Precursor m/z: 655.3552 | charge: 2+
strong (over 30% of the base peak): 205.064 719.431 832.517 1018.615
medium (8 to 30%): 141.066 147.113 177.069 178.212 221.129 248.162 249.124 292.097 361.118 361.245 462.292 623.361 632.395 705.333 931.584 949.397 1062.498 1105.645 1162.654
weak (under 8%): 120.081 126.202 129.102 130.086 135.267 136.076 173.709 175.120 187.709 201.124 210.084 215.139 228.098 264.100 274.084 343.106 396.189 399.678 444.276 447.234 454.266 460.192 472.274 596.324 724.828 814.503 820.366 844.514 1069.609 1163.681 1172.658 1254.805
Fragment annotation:
y1-H2O	129.102
y1-NH3	130.086
b2-CH4SO	141.066
y1	147.113
a2	177.069
int. LS	201.124
b2	205.064
int. IT	215.139
b3-CH4SO	228.098
y2	248.162
a3	264.100
b3-H2O	274.084
b3	292.097
b4-H2O	361.118
y3	361.245
b5-H2O	460.192
y4	462.292
parent-CH4SO(2+)	623.361
y6	632.395
y7	719.431
y8-H2O	814.503
y8	832.517
y9	931.584
y10	1018.615
y11	1105.645
First choice: M(ox)GSSVLSGITLTK (confidence 99%)
PTMs: oxidation on M1
Molecular formula: C55H100N14O20S
Calculated mass: 1308.6959 Da
Error: -0.0 ppm
Intensity explained: 72%
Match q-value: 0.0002
Measured neutral mass: 1308.696 Da
Order not fixed by the main ion series: M1-G2, G8-I9

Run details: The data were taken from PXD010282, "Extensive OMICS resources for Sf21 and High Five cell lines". The study's record names Spodoptera frugiperda and Trichoplusia ni. The digestion used trypsin. These are deconvoluted peaks, so an ion of higher charge, the precursor included, can appear at its 1+ m/z.